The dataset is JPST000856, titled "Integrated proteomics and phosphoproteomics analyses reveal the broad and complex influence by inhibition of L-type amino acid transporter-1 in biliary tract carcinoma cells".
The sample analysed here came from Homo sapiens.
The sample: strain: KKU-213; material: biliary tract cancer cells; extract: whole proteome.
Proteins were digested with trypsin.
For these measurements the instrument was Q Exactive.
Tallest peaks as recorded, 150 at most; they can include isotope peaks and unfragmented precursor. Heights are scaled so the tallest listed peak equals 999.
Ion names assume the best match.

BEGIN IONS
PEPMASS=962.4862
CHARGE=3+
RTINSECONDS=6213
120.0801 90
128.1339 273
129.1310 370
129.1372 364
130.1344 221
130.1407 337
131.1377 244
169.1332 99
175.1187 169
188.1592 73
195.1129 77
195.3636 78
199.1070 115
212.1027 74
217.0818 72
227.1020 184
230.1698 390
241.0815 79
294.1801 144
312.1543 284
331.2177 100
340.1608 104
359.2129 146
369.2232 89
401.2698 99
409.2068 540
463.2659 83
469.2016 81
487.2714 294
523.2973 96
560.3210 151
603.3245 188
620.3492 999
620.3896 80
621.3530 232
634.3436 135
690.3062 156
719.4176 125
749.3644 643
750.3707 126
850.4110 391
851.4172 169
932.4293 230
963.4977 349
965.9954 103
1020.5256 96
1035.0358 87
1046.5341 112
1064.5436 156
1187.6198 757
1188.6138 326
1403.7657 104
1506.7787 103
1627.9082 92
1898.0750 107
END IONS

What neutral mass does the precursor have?
Take the m/z, subtract 1.00728, multiply what remains by 3, and you get 2884.437 Da.

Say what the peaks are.
120.0801: imm. F
128.1339: reporter
129.1310: reporter
129.1372: reporter
130.1344: reporter
130.1407: reporter
131.1377: reporter
175.1187: y1
195.1129: int(PP)
199.1070: int(TP)
212.1027: int(PN)
217.0818: int(DT)
227.1020: int(PE)
230.1698: cleaved tag
294.1801: int(PPV)
312.1543: int(PVD)
331.2177: a1
340.1608: int(PNQ)
359.2129: b1
369.2232: y3
409.2068: int(PPVD)
469.2016: int(PNQE)
487.2714: b2
523.2973: y5
603.3245: y6-NH3
620.3492: y6
621.3530: y6 iso1
634.3436: b3
719.4176: y7
749.3644: b4
750.3707: b4 iso1
850.4110: b5
851.4172: b5 iso1
1046.5341: b7-H2O
1064.5436: b7
1187.6198: y11
1188.6138: y11 iso1

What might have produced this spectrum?
(tmt)-EQFDTLTPEPPVDPNQEVPPGPPR
Certainty: firm, 99%

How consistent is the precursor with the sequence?
Error in ppm: -2.7 (calculated m/z 962.4888).

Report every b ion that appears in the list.
b1, b2, b3, b4, b5 and b7.

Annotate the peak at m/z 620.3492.
It is y6 at m/z 620.3492: the last 6 residues (PPGPPR), charge 1+.